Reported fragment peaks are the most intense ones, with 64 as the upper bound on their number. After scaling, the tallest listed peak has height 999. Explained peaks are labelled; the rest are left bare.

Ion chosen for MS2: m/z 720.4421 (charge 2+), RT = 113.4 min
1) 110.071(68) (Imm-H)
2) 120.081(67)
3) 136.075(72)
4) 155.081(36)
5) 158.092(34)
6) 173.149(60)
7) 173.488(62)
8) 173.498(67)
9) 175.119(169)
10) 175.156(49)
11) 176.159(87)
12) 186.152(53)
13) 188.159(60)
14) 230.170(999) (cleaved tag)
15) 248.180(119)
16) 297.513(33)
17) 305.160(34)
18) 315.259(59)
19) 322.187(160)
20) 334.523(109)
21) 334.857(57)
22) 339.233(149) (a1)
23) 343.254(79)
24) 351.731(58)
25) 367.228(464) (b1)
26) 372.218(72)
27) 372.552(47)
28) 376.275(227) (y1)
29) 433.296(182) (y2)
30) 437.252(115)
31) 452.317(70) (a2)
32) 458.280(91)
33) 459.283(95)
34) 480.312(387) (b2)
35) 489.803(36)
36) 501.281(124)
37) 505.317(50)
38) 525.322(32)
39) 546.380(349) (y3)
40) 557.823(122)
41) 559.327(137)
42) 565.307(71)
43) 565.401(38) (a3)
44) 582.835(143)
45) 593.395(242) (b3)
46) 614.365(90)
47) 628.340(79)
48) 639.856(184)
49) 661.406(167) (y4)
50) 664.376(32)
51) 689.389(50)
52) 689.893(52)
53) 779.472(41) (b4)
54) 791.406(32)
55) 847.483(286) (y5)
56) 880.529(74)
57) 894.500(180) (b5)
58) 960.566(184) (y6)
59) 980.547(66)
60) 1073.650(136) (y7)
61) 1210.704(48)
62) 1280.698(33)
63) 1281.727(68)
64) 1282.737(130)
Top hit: [TMT6plex]-HLIWDLGK[TMT6plex]
Estimated probability: 99%
Modifications: a TMT 6/10/11-plex tag on the N-terminus and a TMT 6/10/11-plex tag on K8
Chemical formula: C63[13C]8H112N14[15N]2O15
Monoisotopic mass: 1438.8702 Da
Mass error: -0.4 ppm
Intensity explained: 54%
Bond coverage: 7 of 7
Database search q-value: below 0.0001
Protein: Succinate dehydrogenase cytochrome b560 subunit, mitochondrial (SDHC, D0VWV4)
Neutral mass: 1438.870 Da

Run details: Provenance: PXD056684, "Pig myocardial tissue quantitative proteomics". Biological source: Sus scrofa domesticus. Conditions of this sample: strain: Large White; material: myocardial tissue. Proteins were digested with trypsin. Tandem mass spectra were obtained on Orbitrap Fusion by means of HCD fragmentation.